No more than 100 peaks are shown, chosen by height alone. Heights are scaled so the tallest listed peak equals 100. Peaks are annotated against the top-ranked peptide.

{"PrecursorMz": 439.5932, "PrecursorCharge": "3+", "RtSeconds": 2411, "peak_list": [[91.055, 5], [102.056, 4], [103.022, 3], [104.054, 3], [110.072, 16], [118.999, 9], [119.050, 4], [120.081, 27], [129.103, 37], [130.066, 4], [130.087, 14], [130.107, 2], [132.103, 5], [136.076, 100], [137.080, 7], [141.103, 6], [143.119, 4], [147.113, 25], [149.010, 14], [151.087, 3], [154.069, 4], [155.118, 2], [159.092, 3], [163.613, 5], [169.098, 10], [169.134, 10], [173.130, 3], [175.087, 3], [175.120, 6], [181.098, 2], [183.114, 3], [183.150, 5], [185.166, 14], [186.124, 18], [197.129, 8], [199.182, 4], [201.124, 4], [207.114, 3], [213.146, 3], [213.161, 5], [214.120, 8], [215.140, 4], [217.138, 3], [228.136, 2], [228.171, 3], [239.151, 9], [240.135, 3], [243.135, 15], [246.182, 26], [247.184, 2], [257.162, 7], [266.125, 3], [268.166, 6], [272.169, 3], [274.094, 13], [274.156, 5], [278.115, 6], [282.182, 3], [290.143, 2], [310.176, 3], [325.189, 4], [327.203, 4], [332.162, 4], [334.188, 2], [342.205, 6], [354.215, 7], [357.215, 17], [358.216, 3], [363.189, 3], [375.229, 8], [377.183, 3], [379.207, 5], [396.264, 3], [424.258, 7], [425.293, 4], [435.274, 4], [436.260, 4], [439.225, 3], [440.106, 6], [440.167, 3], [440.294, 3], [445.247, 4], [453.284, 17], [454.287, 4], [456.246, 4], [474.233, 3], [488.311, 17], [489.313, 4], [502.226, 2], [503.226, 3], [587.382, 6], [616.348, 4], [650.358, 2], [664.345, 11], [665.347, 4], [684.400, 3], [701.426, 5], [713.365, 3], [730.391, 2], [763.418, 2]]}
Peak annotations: 102.056 E immonium, 120.081 b3-H2O(2+), 129.103 y1-H2O, 130.087 y1-NH3, 130.107 y1-H2O isotope, 136.076 Y immonium, 137.080 Y immonium isotope, 147.113 y1, 169.098 b2-NH3, 169.134 int. PV-CO, 185.166 int. VI-CO, 186.124 b2, 197.129 int. PV, 213.161 int. VI, 214.120 int. NV, 215.140 int. IE-CO, 228.171 y2-H2O, 239.151 b3-H2O, 240.135 b3-NH3, 243.135 int. IE, 246.182 y2, 247.184 y2 isotope, 257.162 b3, 268.166 int. APV, 278.115 int. YN, 327.203 int. NVI, 342.205 int. VIE, 354.215 b4, 357.215 y3-H2O, 358.216 y3-H2O isotope, 375.229 y3, 377.183 int. VYN, 396.264 int. KAPV, 435.274 b5-H2O, 436.260 b5-NH3, 453.284 b5, 454.287 b5 isotope, 456.246 int. NVIE, 488.311 y4, 489.313 y4 isotope, 587.382 y5, 616.348 b6, 684.400 y6-NH3, 701.426 y6, 713.365 b7-NH3, 730.391 b7
Likeliest peptide: GKAPVYNVIEVK 0.99
Chemical formula: C61H101N15O17
Mass error: +5.9 ppm
Intensity explained: 68%
Bonds covered: 10 of 11

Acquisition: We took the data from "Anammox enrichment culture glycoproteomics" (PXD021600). Organisms in this study: Candidatus Kuenenia stuttgartensis and Candidatus Brocadia sapporoensis. Digestion of the proteins employed trypsin. The peptide ions were fragmented by HCD; the mass spectrometer was Q Exactive.